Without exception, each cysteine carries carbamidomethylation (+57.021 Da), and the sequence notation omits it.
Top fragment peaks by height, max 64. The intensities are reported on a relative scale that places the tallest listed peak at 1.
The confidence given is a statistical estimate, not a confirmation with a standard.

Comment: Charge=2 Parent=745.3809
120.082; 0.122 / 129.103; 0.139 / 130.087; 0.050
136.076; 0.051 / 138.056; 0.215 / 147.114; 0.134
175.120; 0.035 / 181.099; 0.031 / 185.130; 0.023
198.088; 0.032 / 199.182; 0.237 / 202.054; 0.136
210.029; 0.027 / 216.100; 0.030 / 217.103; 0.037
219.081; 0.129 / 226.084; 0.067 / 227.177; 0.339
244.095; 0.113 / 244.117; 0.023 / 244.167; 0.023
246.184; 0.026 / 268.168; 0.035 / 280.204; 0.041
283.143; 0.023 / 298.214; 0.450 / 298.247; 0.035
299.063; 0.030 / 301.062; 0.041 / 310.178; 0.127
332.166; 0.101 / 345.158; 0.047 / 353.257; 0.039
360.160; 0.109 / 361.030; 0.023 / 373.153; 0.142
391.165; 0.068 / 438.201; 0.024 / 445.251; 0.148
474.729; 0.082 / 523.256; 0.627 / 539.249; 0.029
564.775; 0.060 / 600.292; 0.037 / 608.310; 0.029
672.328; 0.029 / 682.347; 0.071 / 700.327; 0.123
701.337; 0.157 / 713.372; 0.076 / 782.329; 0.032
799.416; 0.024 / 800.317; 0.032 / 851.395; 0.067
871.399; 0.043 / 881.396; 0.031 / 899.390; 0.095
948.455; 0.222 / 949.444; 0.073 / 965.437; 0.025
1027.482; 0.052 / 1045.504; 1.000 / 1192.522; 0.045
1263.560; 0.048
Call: LLAM(ox)PPNETCTVK
Probability: 99%
Competing matches: n/a
PTMs: oxidation on M4
Elemental formula: C63H108N16O21S2
Theoretical neutral mass: 1488.7316 Da
Mass error: +10.5 ppm
Observed mass: 1488.747 Da
Peak identities:
ion	m/z
y1	147.114
y2	246.184
y5	608.310
y7	851.395
y8	948.455
y8^2	474.729
y9	1045.504
y9^2	523.256
b2	227.177
b3	298.214
b4	445.251
y1-18	129.103
y1-17	130.087
b3-18	280.204
a2	199.182
LA internal	185.130
NE-28 internal	216.100
AM(ox) internal	219.081
NE-18 internal	226.084
NE internal	244.095
LAM(ox) internal	332.166
PPNE internal	438.201
PPNET internal	539.249

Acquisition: Enzyme: trypsin. Spectra were acquired on Q Exactive.